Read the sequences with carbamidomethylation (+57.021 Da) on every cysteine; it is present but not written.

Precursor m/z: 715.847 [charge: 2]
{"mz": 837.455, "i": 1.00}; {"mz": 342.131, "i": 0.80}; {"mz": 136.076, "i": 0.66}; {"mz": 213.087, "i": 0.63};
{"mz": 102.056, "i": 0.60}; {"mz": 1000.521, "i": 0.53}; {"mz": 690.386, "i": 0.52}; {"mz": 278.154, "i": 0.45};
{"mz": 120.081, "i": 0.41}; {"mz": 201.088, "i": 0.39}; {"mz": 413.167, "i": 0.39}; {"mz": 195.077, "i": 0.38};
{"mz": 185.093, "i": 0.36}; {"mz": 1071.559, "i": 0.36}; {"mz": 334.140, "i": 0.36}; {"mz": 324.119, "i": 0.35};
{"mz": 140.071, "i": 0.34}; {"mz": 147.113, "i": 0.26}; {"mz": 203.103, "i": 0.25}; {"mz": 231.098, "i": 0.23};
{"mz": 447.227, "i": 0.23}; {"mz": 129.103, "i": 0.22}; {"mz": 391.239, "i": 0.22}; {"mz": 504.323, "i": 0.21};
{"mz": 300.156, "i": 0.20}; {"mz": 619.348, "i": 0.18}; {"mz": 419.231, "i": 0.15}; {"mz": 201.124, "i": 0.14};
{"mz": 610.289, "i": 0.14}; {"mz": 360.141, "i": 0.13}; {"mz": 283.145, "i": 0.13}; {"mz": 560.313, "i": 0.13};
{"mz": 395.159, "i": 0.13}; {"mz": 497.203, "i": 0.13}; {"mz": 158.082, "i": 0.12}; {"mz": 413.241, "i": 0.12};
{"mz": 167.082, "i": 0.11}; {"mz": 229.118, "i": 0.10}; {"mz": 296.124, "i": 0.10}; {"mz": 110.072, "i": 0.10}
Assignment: ETEAYFADLIMK (prob. 99%)
Calculated monoisotopic mass: 1429.6799 Da | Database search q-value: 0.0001 | Order not shown by the fragments: E1-T2
Marked peaks: 102.06: a1 | 120.08: immonium F | 129.10: y1-H2O | 136.08: immonium Y | 147.11: y1 | 201.09: internal EA | 201.12: internal DL-CO | 203.10: a2 | 213.09: b2-H2O | 229.12: internal DL | 231.10: b2 | 278.15: y2 | 300.16: internal ADL | 334.14: internal FAD | 342.13: b3-H2O | 360.14: b3 | 391.24: y3 | 413.17: b4-H2O | 413.24: internal ADLI | 419.23: y7²⁺ | 447.23: internal FADL | 497.20: internal YFAD | 504.32: y4 | 619.35: y5 | 690.39: y6 | 837.46: y7 | 1000.52: y8 | 1071.56: y9

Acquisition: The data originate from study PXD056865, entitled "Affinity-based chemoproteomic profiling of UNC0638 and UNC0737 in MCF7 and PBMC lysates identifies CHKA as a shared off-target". Sample origin: Homo sapiens. Affinity-based chemoproteomics was used to find protein targets of the G9a/GLP inhibitor UNC0638 and its inactive control UNC0737. A biotinylated UNC0638 analogue on streptavidin beads enriched binders from MCF7 or PBMC lysates pre-incubated with DMSO, UNC0638 or UNC0737 as competitors. Digest: trypsin. Acquisition instrument: Q Exactive. The software merged each recognised isotope cluster into one peak at charge 1.